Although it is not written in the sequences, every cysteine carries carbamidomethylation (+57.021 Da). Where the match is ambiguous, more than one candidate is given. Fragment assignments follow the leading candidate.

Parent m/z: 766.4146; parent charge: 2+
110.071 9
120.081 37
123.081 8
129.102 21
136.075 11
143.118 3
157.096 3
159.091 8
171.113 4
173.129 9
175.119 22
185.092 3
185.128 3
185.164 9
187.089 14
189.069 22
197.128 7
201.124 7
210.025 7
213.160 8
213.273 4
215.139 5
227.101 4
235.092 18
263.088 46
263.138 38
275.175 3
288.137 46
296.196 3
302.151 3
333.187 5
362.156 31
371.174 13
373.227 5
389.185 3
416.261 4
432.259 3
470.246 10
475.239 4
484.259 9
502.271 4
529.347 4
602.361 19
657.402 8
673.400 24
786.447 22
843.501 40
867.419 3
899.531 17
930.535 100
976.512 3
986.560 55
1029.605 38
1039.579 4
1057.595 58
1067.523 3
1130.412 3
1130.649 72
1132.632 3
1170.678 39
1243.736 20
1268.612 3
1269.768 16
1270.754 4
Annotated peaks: 175.12 (y1 +R), 416.26 (y3 +QI), 529.35 (y4 +L), 657.40 (y5 +Q), 786.45 (y6 +E), 899.53 (y7 +L), 986.56 (y8 +S), 1057.60 (y9 +A), 1170.68 (y10 +L), 263.09 (b2 +MM), 362.16 (b3 +V), 475.24 (b4 +L), 1039.58 (y9-18), 235.09 (a2)
Peptide matches:
#1 MMVLASLEQLQIR: 0.99
Molecular formula: C66H118N18O19S2
Matched intensity: 32%
Protein: Laminin subunit alpha-5 (LAMA5, O15230)
Species: Homo sapiens
Neutral mass: 1530.815 Da

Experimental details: The sample was sourced from Homo sapiens. Recorded for this sample: material: lung tissue; clinical group: adjacent non-malignant lung tissue; method: nanoLC-MS/MS, Q Exactive Plus, data-dependent, label-free. Fragmentation was carried out by HCD.